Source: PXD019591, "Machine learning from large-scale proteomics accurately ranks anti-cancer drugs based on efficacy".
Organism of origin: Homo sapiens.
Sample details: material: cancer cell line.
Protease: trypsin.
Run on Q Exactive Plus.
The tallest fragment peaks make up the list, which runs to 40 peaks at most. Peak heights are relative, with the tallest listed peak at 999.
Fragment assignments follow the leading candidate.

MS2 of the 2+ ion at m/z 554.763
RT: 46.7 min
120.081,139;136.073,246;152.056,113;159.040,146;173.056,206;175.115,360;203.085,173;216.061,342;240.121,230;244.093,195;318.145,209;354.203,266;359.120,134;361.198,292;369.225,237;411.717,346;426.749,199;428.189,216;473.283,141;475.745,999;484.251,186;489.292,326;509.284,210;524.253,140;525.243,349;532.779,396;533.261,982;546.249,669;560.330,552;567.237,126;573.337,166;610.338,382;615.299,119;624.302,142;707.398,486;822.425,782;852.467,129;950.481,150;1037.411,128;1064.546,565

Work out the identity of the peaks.
imm F (120.081), b1+ (159.040), b2+ (216.061), internal-GAD (244.093), y5++ (354.203), y2+ (361.198), y6++ (411.717), y8++ (475.745), y3+ (489.292), parent-NH3++ (546.249), y4+ (560.330), y5+ (707.398), y6+ (822.425), y8+ (950.481)

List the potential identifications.
[Carbamyl]-DGADFAKWR, fairly high

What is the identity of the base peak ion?
m/z 475.745 is y8++: the last 8 residues (GADFAKWR), charge 2+.

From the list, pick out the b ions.
b1 and b2.